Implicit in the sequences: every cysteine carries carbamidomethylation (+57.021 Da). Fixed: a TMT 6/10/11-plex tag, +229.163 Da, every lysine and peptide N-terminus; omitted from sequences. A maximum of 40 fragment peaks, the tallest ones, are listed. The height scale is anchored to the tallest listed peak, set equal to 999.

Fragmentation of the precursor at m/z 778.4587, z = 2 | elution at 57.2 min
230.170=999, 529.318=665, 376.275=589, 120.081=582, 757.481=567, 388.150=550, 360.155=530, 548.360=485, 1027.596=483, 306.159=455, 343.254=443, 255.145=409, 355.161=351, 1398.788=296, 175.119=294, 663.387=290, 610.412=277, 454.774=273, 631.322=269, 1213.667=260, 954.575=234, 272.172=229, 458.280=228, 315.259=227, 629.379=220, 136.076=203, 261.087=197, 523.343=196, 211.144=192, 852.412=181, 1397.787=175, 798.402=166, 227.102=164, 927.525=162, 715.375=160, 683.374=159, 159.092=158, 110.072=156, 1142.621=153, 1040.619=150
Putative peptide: LADGVLELMLPR (secure)
PTMs: only the fixed ones | Precursor error: +1.4 ppm | Explained intensity: 37% | Bond coverage: 7 of 11 | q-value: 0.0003 | Protein: Hsp20/alpha crystallin family protein (DQK91_13535, A0A6P1ZF78) | Protein positions: 103-114 | Species: Oceanidesulfovibrio marinus | Neutral mass: 1554.903 Da
Peaks accounted for: y1 = 175.119, y2 = 272.172, y5 = 629.379, y9 = 1027.596, y10 = 1142.621, y11 = 1213.667, b1 = 343.254, b3 = 529.318, b7 = 927.525, b8 = 1040.619, y2-NH3 = 255.145, a1 = 315.259, whole tag = 230.170

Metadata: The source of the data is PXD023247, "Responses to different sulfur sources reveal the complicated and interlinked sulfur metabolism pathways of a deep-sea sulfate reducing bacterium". The specimen is from Oceanidesulfovibrio marinus. Recorded for this sample: run type: fraction series; strain: CS1; material: cells. Peptides were generated by digestion with trypsin. The mass spectrometer used was Q Exactive Plus, with HCD as the fragmentation method.